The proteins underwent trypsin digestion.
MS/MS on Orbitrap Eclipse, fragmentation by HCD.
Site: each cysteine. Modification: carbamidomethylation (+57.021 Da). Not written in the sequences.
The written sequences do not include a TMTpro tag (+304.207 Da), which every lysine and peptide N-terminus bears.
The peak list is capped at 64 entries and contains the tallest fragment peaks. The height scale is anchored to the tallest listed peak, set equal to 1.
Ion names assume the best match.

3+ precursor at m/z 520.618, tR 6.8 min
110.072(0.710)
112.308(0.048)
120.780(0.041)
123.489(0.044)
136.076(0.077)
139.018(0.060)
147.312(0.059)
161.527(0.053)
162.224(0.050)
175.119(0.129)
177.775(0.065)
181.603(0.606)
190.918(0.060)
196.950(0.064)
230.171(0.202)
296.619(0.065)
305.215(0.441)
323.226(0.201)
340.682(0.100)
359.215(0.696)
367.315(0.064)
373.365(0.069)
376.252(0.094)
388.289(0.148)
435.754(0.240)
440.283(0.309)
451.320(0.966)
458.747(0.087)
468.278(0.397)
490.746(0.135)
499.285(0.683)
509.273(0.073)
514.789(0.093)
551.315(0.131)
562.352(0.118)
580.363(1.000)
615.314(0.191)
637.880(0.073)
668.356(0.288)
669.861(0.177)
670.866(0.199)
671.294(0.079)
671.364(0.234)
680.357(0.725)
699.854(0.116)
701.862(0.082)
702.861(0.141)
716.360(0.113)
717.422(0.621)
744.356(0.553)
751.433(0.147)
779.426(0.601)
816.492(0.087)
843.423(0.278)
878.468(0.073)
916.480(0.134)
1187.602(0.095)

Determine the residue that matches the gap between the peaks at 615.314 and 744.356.
The distance between the peaks is 129.042, which fits the residue mass of glutamate (E), 129.043.

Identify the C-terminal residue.
Lysine, written K.

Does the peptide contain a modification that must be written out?
Yes, this peptide has oxidation on M2.

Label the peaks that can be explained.
imm(H) (110.072); imm(Y) (136.076); whole tag (305.215); y3^2 (359.215); a1 (440.283); y1 (451.320); b1 (468.278); b5^2 (490.746); precursor-CH4SO^3 (499.285); b2-CH4SO (551.315); y2-H2O (562.352); y2 (580.363); b2 (615.314); b3-CH4SO (680.357); a3 (716.360); y3 (717.422); b3 (744.356); b4-CH4SO (779.426); y4 (816.492); b4 (843.423); b5-CH4SO (916.480)

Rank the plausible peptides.
YM[Oxidation]EVHEK
Match confidence: almost certain, 99%
Alternatives: nothing close

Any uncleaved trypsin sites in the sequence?
No site was missed.